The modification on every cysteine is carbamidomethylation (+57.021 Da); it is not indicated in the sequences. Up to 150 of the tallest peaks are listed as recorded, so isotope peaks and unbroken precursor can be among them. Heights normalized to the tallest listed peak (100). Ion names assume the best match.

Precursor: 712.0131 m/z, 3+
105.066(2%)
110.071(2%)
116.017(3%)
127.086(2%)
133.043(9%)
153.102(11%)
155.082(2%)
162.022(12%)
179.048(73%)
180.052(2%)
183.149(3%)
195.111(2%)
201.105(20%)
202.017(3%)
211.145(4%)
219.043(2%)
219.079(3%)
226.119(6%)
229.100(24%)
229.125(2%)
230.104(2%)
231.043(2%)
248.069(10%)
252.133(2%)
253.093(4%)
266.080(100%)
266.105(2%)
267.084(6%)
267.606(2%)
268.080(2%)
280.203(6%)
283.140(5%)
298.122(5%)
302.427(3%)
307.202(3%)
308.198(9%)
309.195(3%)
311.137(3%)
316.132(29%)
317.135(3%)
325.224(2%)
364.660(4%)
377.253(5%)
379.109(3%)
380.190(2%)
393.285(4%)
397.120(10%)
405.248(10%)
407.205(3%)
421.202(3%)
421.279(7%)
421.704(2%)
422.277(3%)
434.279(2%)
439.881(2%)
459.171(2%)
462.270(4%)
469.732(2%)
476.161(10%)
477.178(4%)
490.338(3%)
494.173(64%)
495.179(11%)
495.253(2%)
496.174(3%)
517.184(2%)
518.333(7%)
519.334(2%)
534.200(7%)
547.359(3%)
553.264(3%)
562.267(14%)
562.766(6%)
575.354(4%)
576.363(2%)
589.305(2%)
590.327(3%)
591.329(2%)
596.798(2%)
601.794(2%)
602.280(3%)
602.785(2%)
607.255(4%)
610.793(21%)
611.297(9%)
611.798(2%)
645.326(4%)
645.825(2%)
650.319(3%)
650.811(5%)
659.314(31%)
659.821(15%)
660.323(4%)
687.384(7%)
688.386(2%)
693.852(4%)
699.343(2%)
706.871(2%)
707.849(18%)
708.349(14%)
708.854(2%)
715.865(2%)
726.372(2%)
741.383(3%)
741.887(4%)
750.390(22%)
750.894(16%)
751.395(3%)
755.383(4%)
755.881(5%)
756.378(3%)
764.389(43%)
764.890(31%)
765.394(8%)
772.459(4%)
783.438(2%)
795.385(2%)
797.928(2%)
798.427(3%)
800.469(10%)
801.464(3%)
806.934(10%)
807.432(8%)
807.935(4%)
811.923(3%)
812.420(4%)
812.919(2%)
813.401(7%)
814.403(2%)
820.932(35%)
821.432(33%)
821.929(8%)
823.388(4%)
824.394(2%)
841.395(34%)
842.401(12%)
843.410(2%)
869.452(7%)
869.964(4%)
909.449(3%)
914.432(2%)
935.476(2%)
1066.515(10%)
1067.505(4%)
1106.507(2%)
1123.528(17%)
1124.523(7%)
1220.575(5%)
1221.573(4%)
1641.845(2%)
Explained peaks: 110.071 = immonium H; 127.086 = internal GP-CO; 133.043 = immonium C(cam); 155.082 = internal GP; 179.048 = y1+; 180.052 = y1+ M+1; 183.149 = internal PL-CO; 195.111 = internal PP; 201.105 = internal PM-CO; 211.145 = internal PL; 219.079 = internal MS; 226.119 = internal PQ; 229.100 = internal PM; 230.104 = internal PM M+1; 248.069 = y2-H2O+; 252.133 = internal GPP; 253.093 = b2+; 266.080 = y2+; 267.084 = y2+ M+1; 267.606 = b5++; 283.140 = internal PQG; 308.198 = internal PPL; 316.132 = b6++; 364.660 = b7++; 379.109 = y3-H2O+; 380.190 = internal PQGP; 397.120 = y3+; 405.248 = internal PPLP; 421.202 = b8++; 421.279 = internal PPLL; 421.704 = b8++ M+1; 459.171 = b4-H2O+; 469.732 = b9++; 476.161 = y4-H2O+; 477.178 = b4+; 494.173 = y4+; 495.179 = y4+ M+1; 518.333 = internal PPPLL; 519.334 = internal PPPLL M+1; 534.200 = b5+; 553.264 = b11-H2O++; 562.267 = b11++; 562.766 = b11++ M+1; 590.327 = internal PPLPQG; 591.329 = internal PPLPQG M+1; 601.794 = b12-H2O++; 602.280 = b12-NH3++; 602.785 = b12-NH3++ M+1; 607.255 = y5+; 610.793 = b12++; 611.297 = b12++ M+1; 611.798 = b12++ M+2; 650.319 = b13-H2O++; 650.811 = b13-NH3++; 659.314 = b13++; 659.821 = b13++ M+1; 660.323 = b13++ M+2; 699.343 = b14-NH3++; 707.849 = b14++; 708.349 = b14++ M+1; 708.854 = b14++ M+2; 755.383 = b15-H2O++; 755.881 = b15-NH3++; 756.378 = b15-NH3++ M+1; 764.389 = b15++; 764.890 = b15++ M+1; 765.394 = b15++ M+2; 811.923 = b16-H2O++; 812.420 = b16-NH3++; 812.919 = b16-NH3++ M+1; 813.401 = a8+; 814.403 = a8+ M+1; 820.932 = b16++; 821.432 = b16++ M+1; 821.929 = b16++ M+2; 823.388 = b8-H2O+; 824.394 = b8-H2O+ M+1; 841.395 = b8+; 842.401 = b8+ M+1; 843.410 = b8+ M+2; 869.452 = b17++; 1066.515 = b10+; 1106.507 = b11-NH3+; 1123.528 = b11+; 1124.523 = b11+ M+1; 1220.575 = b12+; 1221.573 = b12+ M+1
Putative IDs:
- DHSHGPPLPQGPPPLLPMSC - very high
Modified residues: only the fixed ones
Elemental formula: C94H144N26O27S2
Calculated monoisotopic mass: 2133.0136 Da
Explained intensity: 78%
Bonds covered: 17 of 19
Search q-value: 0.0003
Observed mass: 2133.017 Da
Cleavage: one end was not made by the enzyme
Order not fixed by the main ion series: D1-H2, S3-H4

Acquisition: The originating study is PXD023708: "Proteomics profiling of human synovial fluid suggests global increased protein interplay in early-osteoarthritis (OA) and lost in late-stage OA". The sample derives from Homo sapiens. Recorded for this sample: material: synovial fluid; clinical group: knee osteoarthritis. Peptides were produced with trypsin as the protease. Data were collected with HCD fragmentation on Q Exactive HF-X.